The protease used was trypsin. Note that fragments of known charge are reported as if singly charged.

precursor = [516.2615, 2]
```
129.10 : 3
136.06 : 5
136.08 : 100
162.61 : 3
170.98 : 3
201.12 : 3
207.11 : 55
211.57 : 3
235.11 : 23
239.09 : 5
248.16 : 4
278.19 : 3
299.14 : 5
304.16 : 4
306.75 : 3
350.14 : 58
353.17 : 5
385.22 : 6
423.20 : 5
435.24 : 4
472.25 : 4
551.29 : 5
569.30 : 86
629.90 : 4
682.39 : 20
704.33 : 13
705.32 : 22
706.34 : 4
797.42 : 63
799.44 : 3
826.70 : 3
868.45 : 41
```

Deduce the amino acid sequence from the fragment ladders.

Precursor m/z 516.2615, charge 2+, neutral mass 1030.508 Da.

y ions read from the C-terminal end; the starting point is water plus a proton (19.018):
y2 248.16: +229.14 = tentatively K + T, order unknown
y3 385.22: +137.06 = H
y4 472.25: +87.03 = S
y5 569.30: +97.05 = P
y6 682.39: +113.09 = L/I
y7 797.42: +115.03 = D
y8 868.45: +71.03 = A
Last y ion to whole peptide (MH+): 163.07 = Y

The b series is read from the N-terminus and starts from a proton (1.007):
b2 235.11: +234.10 = tentatively A + Y, or F + S, or H + P, order unknown
b3 350.14: +115.03 = D

That gives YADLPSH{229.14}; these steps do not settle the rest. Leu and Ile weigh the same, so both are written L.

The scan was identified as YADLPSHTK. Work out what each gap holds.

- TK: calculated 229.143, observed 229.14
Peptide mass: 1030.508 Da (calculated).

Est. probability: 99%
Identified fragments:
m/z 129.10: y1-H2O+
m/z 136.08: Y immonium
m/z 207.11: a2+
m/z 235.11: b2+
m/z 248.16: y2+
m/z 350.14: b3+
m/z 385.22: y3+
m/z 423.20: int PSHT
m/z 435.24: int LPSH
m/z 472.25: y4+
m/z 551.29: y5-H2O+
m/z 569.30: y5+
m/z 682.39: y6+
m/z 797.42: y7+
m/z 868.45: y8+